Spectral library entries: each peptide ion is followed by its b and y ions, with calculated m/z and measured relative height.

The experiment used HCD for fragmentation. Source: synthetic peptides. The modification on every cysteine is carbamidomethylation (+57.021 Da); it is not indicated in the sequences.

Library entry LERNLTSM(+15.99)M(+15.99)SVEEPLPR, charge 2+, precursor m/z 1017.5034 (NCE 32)
m/z 175.119 I 102 "y1" | m/z 243.134 I 41 "b2" | m/z 272.172 I 183 "y2" | m/z 399.235 I 104 "b3" | m/z 482.309 I 1000 "y4"
m/z 611.351 I 334 "y5" | m/z 626.362 I 65 "b5" | m/z 740.394 I 65 "y6" | m/z 839.462 I 65 "y7" | m/z 896.440 I 102 "y15^2"
m/z 926.494 I 209 "y8" | m/z 961.477 I 34 "b8" | m/z 1423.656 I 35 "b12" | m/z 1552.698 I 84 "b13"

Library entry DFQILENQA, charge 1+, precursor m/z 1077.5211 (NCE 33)
m/z 218.114 I 57 "y2" | m/z 263.103 I 186 "b2" | m/z 332.156 I 95 "y3" | m/z 391.161 I 1000 "b3" | m/z 504.245 I 405 "b4"
m/z 574.283 I 28 "y5" | m/z 617.329 I 136 "b5" | m/z 746.372 I 96 "b6" | m/z 988.473 I 28 "b8"

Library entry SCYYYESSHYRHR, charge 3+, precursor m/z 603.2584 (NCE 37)
m/z 175.119 I 475 "y1" | m/z 248.070 I 570 "b2" | m/z 312.178 I 179 "y2" | m/z 384.704 I 58 "y5^2" | m/z 411.133 I 72 "b3"
m/z 428.220 I 60 "y6^2" | m/z 468.279 I 21 "y3" | m/z 471.736 I 320 "y7^2" | m/z 536.258 I 197 "y8^2" | m/z 617.789 I 699 "y9^2"
m/z 631.342 I 33 "y4" | m/z 699.321 I 909 "y10^2" | m/z 780.853 I 1000 "y11^2" | m/z 855.433 I 18 "y6" | m/z 860.868 I 47 "y12^2"
m/z 942.465 I 22 "y7" | m/z 1071.508 I 19 "y8" | m/z 1234.571 I 15 "y9"